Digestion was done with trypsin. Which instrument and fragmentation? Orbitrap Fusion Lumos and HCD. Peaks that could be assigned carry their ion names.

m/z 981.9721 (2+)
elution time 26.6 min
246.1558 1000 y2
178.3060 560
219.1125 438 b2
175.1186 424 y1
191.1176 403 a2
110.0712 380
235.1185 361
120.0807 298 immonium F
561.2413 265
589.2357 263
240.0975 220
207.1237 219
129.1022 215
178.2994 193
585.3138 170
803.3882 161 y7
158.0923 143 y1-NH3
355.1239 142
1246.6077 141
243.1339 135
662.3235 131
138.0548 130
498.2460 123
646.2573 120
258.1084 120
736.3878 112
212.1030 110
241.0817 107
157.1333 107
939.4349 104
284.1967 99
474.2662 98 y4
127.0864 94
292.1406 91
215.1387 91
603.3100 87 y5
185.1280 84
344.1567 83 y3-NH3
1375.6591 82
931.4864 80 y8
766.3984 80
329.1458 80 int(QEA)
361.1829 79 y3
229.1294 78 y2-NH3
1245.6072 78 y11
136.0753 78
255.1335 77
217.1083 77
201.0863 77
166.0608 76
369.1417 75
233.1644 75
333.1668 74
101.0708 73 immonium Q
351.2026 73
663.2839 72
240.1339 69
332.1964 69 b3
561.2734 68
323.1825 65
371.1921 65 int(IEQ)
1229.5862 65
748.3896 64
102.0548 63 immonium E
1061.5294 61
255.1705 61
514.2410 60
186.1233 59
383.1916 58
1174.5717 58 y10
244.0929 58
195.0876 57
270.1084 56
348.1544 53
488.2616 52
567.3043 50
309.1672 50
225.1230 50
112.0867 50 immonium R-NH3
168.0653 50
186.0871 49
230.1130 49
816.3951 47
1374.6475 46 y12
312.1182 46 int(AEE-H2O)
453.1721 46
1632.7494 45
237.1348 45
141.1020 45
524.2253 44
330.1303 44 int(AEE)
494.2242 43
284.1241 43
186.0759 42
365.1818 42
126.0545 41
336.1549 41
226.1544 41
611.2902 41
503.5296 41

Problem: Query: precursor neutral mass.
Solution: It comes to 1961.930 Da, via (m/z − 1.00728) × 2.

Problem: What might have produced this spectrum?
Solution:
- AFIEQEANEKAEEIDAR [near certain]

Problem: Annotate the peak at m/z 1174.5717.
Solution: The peak at m/z 1174.5717 belongs to y10, i.e. the last 10 residues (NEKAEEIDAR), charge 1+.